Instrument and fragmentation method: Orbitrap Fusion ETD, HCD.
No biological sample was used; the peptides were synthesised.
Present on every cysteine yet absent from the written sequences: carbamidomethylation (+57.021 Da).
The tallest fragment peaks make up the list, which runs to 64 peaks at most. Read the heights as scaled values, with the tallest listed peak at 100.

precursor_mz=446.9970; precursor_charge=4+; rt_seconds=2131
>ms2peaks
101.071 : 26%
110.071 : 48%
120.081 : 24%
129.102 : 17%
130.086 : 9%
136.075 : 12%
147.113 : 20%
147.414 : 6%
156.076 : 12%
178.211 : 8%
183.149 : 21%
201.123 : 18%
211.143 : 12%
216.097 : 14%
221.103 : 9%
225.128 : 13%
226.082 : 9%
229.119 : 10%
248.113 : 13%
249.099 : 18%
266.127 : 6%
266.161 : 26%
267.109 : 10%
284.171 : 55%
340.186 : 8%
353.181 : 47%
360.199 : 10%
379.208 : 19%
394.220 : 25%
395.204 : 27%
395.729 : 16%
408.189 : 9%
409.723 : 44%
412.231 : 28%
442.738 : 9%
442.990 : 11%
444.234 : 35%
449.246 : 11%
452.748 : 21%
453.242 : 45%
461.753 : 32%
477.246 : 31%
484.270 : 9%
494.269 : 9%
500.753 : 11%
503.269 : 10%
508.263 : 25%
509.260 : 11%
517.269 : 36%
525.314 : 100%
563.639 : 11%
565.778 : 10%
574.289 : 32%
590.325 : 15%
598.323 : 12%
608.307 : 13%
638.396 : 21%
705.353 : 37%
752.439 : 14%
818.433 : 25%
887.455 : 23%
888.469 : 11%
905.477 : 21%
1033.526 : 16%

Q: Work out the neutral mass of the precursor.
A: 1783.959 Da, calculated as (m/z − 1.00728) × 4.

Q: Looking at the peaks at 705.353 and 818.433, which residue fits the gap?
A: A gap of 113.080 fits leucine or isoleucine (L/I), residue mass 113.084.

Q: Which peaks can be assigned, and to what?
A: y4 = 525.314 | y2 = 284.171 | immonium H = 110.071 | b6²⁺ = 353.181 | b8²⁺ = 453.242 | b7²⁺ = 409.723 | b6 = 705.353 | b9²⁺ = 517.269 | b8-H2O²⁺ = 444.234 | b10²⁺ = 574.289 | b4 = 477.246 | y3 = 412.231 | y3-NH3 = 395.204 | y2-H2O = 266.161 | immonium Q = 101.071 | b9-H2O²⁺ = 508.263 | y3-H2O = 394.220 | b7 = 818.433 | b8-H2O = 887.455 | b8 = 905.477 | a2 = 183.149 | y5 = 638.396 | y1 = 147.113 | internal LQH = 379.208 | internal LS = 201.123 | internal EH-H2O = 249.099 | y1-H2O = 129.102 | b9 = 1033.526 | b5 = 590.325 | y6 = 752.439 | internal SQ = 216.097 | y10²⁺ = 598.323 | b2 = 211.143 | prec-NH3⁴⁺+i = 442.990 | b8-H2O+i = 888.469 | a4 = 449.246 | b10-NH3²⁺ = 565.778 | internal EH = 267.109 | internal LD = 229.119 | prec-NH3⁴⁺ = 442.738 | y1-NH3 = 130.086 | y8²⁺ = 484.270 | b3 = 340.186 | internal QH = 266.127

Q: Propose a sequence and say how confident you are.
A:
- PLEHLDLSQNLLQHK (confident)

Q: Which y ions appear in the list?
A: y1, y2, y3, y4, y5, y6, y8 and y10.

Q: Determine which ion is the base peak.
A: The ion y4 accounts for m/z 525.314: the last 4 residues (LQHK), charge 1+.